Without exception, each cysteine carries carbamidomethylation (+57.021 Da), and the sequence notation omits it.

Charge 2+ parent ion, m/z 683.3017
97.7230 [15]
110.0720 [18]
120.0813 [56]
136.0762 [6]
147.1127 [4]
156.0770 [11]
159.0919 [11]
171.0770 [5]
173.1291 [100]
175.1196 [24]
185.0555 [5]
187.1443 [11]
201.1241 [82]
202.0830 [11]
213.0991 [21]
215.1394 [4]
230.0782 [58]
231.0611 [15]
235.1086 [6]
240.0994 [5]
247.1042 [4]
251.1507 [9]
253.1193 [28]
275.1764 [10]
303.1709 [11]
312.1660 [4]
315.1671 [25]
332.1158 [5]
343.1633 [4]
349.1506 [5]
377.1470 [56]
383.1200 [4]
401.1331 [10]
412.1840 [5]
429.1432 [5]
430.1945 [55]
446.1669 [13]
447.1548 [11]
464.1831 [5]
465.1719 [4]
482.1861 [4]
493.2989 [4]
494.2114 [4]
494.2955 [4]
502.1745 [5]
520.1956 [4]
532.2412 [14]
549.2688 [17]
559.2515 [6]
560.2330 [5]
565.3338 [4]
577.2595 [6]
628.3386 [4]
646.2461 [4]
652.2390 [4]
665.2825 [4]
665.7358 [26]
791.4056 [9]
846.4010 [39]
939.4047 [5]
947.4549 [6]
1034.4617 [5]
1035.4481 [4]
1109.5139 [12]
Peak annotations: [(147.1127, "y1"), (846.4010, "y7"), (947.4549, "y8"), (1034.4617, "y9"), (231.0611, "b2"), (520.1956, "b5"), (559.2515, "y10-H2O(2+)"), (401.1331, "b4-H2O"), (502.1745, "b5-H2O"), (159.0919, "W immonium")]
Candidates:
1) DDTSTPGTEWEK: strong, 90%
Mass error: +11.4 ppm
Intensity explained: 11%
Bond coverage: 5 of 11
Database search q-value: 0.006
Protein's organism: Nematostella vectensis
Measured neutral mass: 1364.589 Da
Order taken from the database: P6-E11

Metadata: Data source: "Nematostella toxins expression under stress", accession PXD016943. This sample is of Nematostella vectensis origin. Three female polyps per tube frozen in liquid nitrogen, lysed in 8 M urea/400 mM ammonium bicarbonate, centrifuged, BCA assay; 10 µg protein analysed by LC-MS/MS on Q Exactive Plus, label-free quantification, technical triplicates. Recorded for this sample: material: whole polyps (3 females pooled); strain: North Carolina population; treatment: control (20 °C, normal conditions). Protein digestion was performed with trypsin. Dissociation method: HCD.